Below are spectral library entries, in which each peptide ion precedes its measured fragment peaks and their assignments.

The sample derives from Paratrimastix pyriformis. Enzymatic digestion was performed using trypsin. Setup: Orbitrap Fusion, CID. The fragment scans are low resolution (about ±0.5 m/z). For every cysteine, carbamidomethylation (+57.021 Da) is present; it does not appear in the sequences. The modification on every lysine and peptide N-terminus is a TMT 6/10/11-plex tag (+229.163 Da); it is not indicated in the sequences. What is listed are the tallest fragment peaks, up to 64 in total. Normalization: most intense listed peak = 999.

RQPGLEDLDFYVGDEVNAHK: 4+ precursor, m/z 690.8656
230.3 61
257.4 131 y2++
292.8 44 y3++
341.3 27
349.8 67 y4++
376.3 289 y1
377.4 51 y1 M+1
386.3 24 b1
399.3 105 y5++
446.3 30
455.3 202
463.8 149 y6++
464.5 84
465.2 31
512.5 39
513.5 999 y2 or b7++
521.4 27 y7++
549.7 74
550.3 44
555.1 45
569.8 47
584.4 141 y3
585.3 36 y3 M+1
599.4 76 y9++
627.6 584 b9++
659.0 48
679.6 42
680.8 55 y10++
681.5 40
682.4 112
698.4 107 y4
699.5 44 y4 M+1
700.8 93 b10++
701.4 131
746.1 37
750.3 175
754.7 164 y11++
781.0 45
782.8 562 b11++
786.7 74
790.3 44
796.0 123 b19+++
797.5 57 y5
801.7 38
812.1 51 y12++
818.2 29
832.3 378 b12++
860.2 92
861.1 58
863.7 33
869.0 359
917.8 191 b14++ or y14-NH3++
918.5 441
919.7 36
926.1 28 y14++
926.9 32
983.0 720
1032.5 197 b16++
1041.4 31 y7
1089.4 100 b17++
1090.2 43
1098.6 40 y8
1115.9 41
1125.1 200
ID confidence: very high

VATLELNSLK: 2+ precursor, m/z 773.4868
230.2 239
301.4 135 a1
329.3 233 b1
343.2 59
376.3 389 y1
377.3 54 y1 M+1
399.3 40
400.4 191 b2
456.4 134
457.4 73
470.0 47
489.4 197 y2
501.4 295 b3
543.2 59
576.4 223 y3
587.4 322
596.4 139 b4-H2O
614.4 271 b4
642.4 40
681.2 44
690.5 391 y4
694.5 54
695.6 49
696.5 41
715.4 45
743.5 658 b5
751.4 217
752.5 42
755.5 118
756.4 62
758.5 87
761.3 55
762.2 639
764.7 999 precursor-H2O++
766.7 44
782.3 60
803.5 521 y5
828.4 44
836.9 46
856.5 330 b6
905.7 40
914.7 95
924.7 97
925.4 54
932.6 390 y6
970.6 187 b7
1039.6 55 b8-H2O
1045.9 379
1057.7 143 b8
1146.8 225 y8
1147.6 41 y8 M+1
1152.9 168 b9-H2O
1153.8 59
1170.9 145
1200.8 52 y9-NH3
1217.8 580 y9
1218.5 85
1219.4 51
1317.0 156
1387.9 159
1389.0 333
1390.0 168
1391.0 246
1392.0 202
ID confidence: very high

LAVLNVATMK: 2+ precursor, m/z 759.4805
230.2 154
248.3 70
315.3 133 a1
343.3 302 b1
345.3 77
348.2 140
376.3 328 y1
414.4 631 b2
485.4 85 a3
507.3 274 y2
512.2 90
513.4 673 b3
608.4 297 y3
626.5 559 b4
627.4 75 b4 M+1
640.2 75
660.3 234
676.7 68
679.3 799 y4
680.6 123
683.3 74
686.1 66
710.5 70
727.4 77
735.2 65
737.3 152
739.1 85
740.5 585 b5
741.5 95 b5 M+1
743.0 122
750.7 999 precursor-H2O++
778.5 285 y5
790.3 80
802.9 75
825.2 70
839.5 610 b6
858.8 100
860.7 67
873.4 74
875.4 75 y6-NH3
882.8 126
892.5 746 y6
893.6 108 y6 M+1
902.2 71
910.6 249 b7
944.6 65
948.9 83
988.5 78 y7-NH3
993.6 83 b8-H2O
1005.6 647 y7
1006.6 216 y7 M+1
1011.7 213 b8
1104.8 254 y8
1105.7 76 y8 M+1
1124.7 106 b9-H2O
1169.7 86
1170.8 267
1175.8 530 y9
1288.9 141
1359.9 182
1360.9 202
1361.8 111
1362.9 152
1364.0 104
ID confidence: very high

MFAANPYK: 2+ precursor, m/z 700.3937
230.2 184
333.3 102 a1
360.6 17
361.3 247 b1
376.3 228 y1
377.1 15
480.3 69 a2
481.3 15
507.7 26
508.3 252 b2
509.2 19 b2 M+1
539.3 72 y2
549.3 17
551.3 48 a3
578.5 19
579.3 380 b3
580.3 21 b3 M+1
585.8 12
618.3 71 y3-H2O
621.5 18
622.3 58 a4
623.2 30
635.7 43
636.4 999 y3
637.4 59 y3 M+1
650.3 403 b4
651.5 40 b4 M+1
667.3 26
668.3 16
677.6 44
678.3 21
688.6 17
691.7 445 precursor-H2O++
692.8 26
719.4 16
733.5 58 y4-NH3
736.4 102 a5
750.4 363 y4
751.6 25 y4 M+1
763.5 18
764.5 896 b5
766.5 16
821.5 312 y5
822.5 24 y5 M+1
824.6 20
825.8 13
861.4 32 b6
892.6 304 y6
923.6 12
996.6 30 a7
1022.7 16
1024.7 138 b7
1039.0 17
1039.8 423 y7
1042.5 48
1170.8 130
1225.7 19
1227.8 24
1241.7 94
1242.7 106
1243.7 215
1244.8 299
1245.9 123
1247.6 13
ID confidence: very high

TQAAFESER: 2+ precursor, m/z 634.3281
230.4 124
248.2 35
277.2 35
287.2 67 y2-NH3
303.3 64 a1
304.4 37
331.2 124 b1
356.1 54
374.3 76 y3-NH3
391.2 586 y3
415.2 48
431.3 92 a2
441.3 41 b2-H2O
459.3 116 b2
460.2 38 b2 M+1
500.4 42
501.4 33
502.3 61
520.3 55 y4
528.3 74
529.3 56
530.3 191 b3
573.4 33 a4
601.4 435 b4
602.3 104 b4 M+1
603.1 105
610.3 69
612.3 170
613.2 87
614.2 80
616.3 62
617.2 55
619.3 101
622.7 39
625.4 829 precursor-H2O++
626.3 114
667.4 93 y5
720.5 64
738.4 176 y6
740.3 88
741.6 34
748.5 342 b5
809.4 188 y7
838.4 39
849.5 55 a6
873.2 34
877.5 999 b6
878.7 47 b6 M+1
920.3 43
937.5 279 y8
946.4 53
964.5 167 b7
1038.6 201
1065.6 56 a8
1074.5 53
1075.6 127 b8-H2O
1092.5 60
1093.7 440 b8
1095.9 38
1109.7 339
1110.6 366
1111.6 154
1112.5 99
1113.7 173
ID confidence: very high